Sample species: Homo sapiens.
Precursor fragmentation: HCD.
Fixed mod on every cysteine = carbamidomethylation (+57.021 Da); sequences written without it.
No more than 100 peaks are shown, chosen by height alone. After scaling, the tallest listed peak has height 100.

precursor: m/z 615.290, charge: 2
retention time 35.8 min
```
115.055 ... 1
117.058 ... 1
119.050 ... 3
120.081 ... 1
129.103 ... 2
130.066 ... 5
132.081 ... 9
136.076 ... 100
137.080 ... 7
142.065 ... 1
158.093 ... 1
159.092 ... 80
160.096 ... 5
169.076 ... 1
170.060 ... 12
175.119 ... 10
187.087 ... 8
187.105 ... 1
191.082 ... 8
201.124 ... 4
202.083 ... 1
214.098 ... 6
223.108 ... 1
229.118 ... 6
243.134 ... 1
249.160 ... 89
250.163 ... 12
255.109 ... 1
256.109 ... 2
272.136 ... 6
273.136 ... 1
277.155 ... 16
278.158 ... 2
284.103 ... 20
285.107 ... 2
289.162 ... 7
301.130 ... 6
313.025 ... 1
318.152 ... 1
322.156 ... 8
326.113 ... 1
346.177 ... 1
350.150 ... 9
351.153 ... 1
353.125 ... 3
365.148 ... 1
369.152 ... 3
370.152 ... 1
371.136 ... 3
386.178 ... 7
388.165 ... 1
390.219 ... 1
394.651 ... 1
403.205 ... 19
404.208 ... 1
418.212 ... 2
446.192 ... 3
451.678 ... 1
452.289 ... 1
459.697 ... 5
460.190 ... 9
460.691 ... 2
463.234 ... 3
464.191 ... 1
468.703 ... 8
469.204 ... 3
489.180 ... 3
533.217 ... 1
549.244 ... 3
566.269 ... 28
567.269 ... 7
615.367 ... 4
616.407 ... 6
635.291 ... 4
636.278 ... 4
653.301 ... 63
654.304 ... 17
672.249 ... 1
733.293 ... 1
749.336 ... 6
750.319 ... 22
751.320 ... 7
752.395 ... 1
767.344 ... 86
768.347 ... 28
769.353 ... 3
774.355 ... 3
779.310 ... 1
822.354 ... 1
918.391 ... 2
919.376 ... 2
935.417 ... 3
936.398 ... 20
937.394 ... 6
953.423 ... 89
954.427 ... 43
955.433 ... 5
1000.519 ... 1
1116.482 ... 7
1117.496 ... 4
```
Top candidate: LYWNSYNNR (99%)
Molecular formula: C56H76N16O16
Matched intensity: 84%
Protein match: Protein NDRG2 (NDRG2, Q9UN36)
Protein positions: 232-240
Organism: Homo sapiens
Observed mass: 1228.565 Da
Peak annotations: 175.119 (y1) | 289.162 (y2) | 403.205 (y3) | 566.269 (y4) | 653.301 (y5) | 767.344 (y6) | 953.423 (y7) | 1116.482 (y8) | 277.155 (b2) | 463.234 (b3) | 158.093 (y1-NH3) | 272.136 (y2-NH3) | 386.178 (y3-NH3) | 549.244 (y4-NH3) | 635.291 (y5-H2O) | 636.278 (y5-NH3) | 318.152 (y5-H2O 2+) | 749.336 (y6-H2O) | 750.319 (y6-NH3) | 935.417 (y7-H2O) | 936.398 (y7-NH3) | 468.703 (y7-NH3 2+) | 249.160 (a2) | 202.083 (int(NS)) | 273.136 (int(WN-CO)) | 301.130 (int(WN)) | 322.156 (int(YW-CO)) | 350.150 (int(YW)) | 365.148 (int(NSY)) | 370.152 (int(WNS-H2O)) | 388.165 (int(WNS)) | 464.191 (int(YWN)) | 136.076 (Y immonium) | 159.092 (W immonium) | 137.080 (Y immonium 13C) | 160.096 (W immonium 13C) | 250.163 (a2 13C) | 278.158 (b2 13C) | 351.153 (int(YW) 13C) | 404.208 (y3 13C) | 469.204 (y7-NH3 2+ 13C) | 567.269 (y4 13C) | 654.304 (y5 13C) | 751.320 (y6-NH3 13C) | 768.347 (y6 13C) | 769.353 (y6 13C2) | 937.394 (y7-NH3 13C) | 954.427 (y7 13C) | 955.433 (y7 13C2)